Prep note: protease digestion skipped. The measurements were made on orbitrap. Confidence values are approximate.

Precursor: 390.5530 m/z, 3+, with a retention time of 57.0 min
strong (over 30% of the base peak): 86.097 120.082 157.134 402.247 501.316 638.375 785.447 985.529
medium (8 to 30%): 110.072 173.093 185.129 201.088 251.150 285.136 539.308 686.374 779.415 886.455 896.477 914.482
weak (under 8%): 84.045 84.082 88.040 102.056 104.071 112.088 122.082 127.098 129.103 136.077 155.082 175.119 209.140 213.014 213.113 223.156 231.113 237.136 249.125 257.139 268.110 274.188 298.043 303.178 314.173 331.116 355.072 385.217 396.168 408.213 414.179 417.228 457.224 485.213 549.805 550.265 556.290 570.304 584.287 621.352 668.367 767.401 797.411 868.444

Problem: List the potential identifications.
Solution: ALAEFHVQRV (prob. 99%)

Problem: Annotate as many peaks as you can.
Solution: 84.045 [immonium E-H2O], 86.097 [immonium L/I], 102.056 [immonium E], 110.072 [immonium H], 112.088 [immonium R-NH3], 120.082 [immonium F], 157.134 [a2], 173.093 [int AE-CO], 185.129 [b2], 201.088 [int AE], 209.140 [int HV-CO], 237.136 [int HV], 257.139 [int FH-CO], 274.188 [y2], 285.136 [int FH], 314.173 [int LAE], 385.217 [y3-NH3], 396.168 [int EFH-H2O], 402.247 [y3], 414.179 [int EFH], 485.213 [int AEFH], 501.316 [y4], 549.805 [y9++], 621.352 [y5-NH3], 638.375 [y5], 785.447 [y6], 896.477 [b8], 914.482 [y7], 985.529 [y8]

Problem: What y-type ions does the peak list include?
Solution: y2, y3, y4, y5, y6, y7, y8 and y9.